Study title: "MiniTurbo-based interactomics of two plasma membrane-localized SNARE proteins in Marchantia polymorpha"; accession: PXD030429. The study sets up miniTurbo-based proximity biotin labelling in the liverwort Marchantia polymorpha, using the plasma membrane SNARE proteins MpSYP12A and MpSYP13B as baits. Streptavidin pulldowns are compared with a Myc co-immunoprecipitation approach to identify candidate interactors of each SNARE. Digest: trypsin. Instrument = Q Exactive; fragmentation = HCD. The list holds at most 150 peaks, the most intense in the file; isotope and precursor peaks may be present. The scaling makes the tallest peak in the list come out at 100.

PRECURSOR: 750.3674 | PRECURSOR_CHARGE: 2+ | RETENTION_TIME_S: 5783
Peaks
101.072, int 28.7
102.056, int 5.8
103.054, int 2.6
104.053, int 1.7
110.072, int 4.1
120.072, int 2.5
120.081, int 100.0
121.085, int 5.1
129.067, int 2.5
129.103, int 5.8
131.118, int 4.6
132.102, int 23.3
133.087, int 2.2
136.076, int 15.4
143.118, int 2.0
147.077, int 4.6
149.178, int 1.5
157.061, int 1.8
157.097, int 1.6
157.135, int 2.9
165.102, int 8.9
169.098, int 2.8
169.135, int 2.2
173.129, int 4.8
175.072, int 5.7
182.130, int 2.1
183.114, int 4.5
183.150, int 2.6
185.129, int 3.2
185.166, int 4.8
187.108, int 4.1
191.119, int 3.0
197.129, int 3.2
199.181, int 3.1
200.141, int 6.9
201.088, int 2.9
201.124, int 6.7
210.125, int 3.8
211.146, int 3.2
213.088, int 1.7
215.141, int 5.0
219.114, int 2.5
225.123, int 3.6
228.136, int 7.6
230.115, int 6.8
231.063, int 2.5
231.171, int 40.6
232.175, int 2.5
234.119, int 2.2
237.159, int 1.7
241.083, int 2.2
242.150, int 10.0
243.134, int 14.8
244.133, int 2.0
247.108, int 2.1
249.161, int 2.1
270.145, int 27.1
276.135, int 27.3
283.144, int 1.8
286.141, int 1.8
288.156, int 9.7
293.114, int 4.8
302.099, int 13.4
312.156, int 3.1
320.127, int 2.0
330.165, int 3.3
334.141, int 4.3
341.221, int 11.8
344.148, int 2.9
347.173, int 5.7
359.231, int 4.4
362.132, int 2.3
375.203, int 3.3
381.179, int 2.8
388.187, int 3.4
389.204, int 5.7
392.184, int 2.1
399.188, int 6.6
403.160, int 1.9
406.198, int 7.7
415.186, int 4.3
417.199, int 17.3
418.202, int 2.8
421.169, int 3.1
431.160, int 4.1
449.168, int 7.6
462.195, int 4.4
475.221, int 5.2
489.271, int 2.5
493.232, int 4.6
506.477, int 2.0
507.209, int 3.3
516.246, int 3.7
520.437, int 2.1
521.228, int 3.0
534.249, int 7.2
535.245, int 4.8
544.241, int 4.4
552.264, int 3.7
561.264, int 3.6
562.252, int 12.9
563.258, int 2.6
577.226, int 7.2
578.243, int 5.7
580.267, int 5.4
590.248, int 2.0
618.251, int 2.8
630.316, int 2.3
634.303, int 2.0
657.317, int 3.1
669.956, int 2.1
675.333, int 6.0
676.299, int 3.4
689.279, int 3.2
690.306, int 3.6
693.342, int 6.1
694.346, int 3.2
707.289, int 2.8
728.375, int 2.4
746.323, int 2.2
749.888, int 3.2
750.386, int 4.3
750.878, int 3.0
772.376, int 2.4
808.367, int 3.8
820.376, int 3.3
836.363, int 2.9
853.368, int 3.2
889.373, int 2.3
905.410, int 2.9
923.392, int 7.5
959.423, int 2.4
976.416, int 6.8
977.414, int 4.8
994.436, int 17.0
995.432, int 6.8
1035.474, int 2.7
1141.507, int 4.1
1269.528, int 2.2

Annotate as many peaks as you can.
ion	m/z
immonium Q	101.072
immonium E	102.056
immonium F	120.081
immonium F iso1	121.085
y(1)	132.102
immonium Y	136.076
a(2)	147.077
b(2)-H2O	157.061
int SL-CO	173.129
b(2)	175.072
int SL-H2O	183.114
int AF-CO	191.119
int QV-CO	200.141
int SL	201.124
int LE-CO	215.141
int AF	219.114
int LE-H2O	225.123
int QV	228.136
int DD	231.063
y(2)	231.171
y(2) iso1	232.175
int LE	243.134
b(3)-H2O	270.145
int FQ	276.135
b(3)	288.156
int EY	293.114
int DDA	302.099
int SLE-H2O	312.156
int SLE	330.165
int DAF	334.141
y(3)-H2O	341.221
int LDD	344.148
int AFQ	347.173
y(3)	359.231
int FQV	375.203
int LEY-H2O	388.187
a(4)	389.204
int YLD	392.184
b(4)-H2O	399.188
int LEY	406.198
int LDDA	415.186
b(4)	417.199
b(4) iso1	418.202
int DDAF	449.168
y(4)-NH3	489.271
int SLEY	493.232
int YLDD	507.209
int EYLD	521.228
a(5)	552.264
b(5)-H2O	562.252
b(5)-H2O iso1	563.258
b(5)	580.267
b(6)-H2O	675.333
b(6)	693.342
b(6) iso1	694.346
b(7)	808.367
b(8)	923.392
b(9)-H2O	976.416
b(9)-H2O iso1	977.414
b(9)	994.436
b(9) iso1	995.432
b(10)	1141.507

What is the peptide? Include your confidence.
SSLEYLDDAFQVL - 99%

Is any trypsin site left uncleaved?
None were missed.